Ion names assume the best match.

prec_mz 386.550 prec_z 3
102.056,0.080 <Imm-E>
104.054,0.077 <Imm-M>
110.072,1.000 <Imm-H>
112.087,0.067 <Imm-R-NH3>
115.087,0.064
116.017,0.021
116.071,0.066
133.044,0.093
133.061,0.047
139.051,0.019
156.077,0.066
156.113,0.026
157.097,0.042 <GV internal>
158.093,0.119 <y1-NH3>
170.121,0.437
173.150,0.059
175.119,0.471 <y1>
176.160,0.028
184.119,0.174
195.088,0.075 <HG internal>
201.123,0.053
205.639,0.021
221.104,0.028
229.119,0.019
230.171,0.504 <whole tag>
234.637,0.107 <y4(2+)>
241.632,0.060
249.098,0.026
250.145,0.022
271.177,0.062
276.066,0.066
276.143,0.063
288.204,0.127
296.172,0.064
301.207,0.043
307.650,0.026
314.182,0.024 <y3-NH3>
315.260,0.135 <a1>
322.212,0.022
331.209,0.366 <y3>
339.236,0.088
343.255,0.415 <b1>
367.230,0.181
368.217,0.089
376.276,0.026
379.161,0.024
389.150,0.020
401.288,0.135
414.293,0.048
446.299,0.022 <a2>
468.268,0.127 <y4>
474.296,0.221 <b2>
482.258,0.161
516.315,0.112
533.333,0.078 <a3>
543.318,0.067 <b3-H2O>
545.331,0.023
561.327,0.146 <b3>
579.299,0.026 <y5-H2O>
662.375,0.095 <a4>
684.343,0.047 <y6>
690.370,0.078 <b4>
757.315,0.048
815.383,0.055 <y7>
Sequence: [TMT6plex]-LMSEHGVR (99%)
Modifications: a TMT 6/10/11-plex tag on the N-terminus; Monoisotopic mass: 1156.6226 Da; Intensity explained: 62%; Bond coverage: 6 of 7

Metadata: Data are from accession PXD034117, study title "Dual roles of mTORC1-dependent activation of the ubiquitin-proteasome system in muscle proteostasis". The specimen is from Mus musculus. Proteolysis: trypsin. Tandem mass spectra were obtained on Q Exactive HF.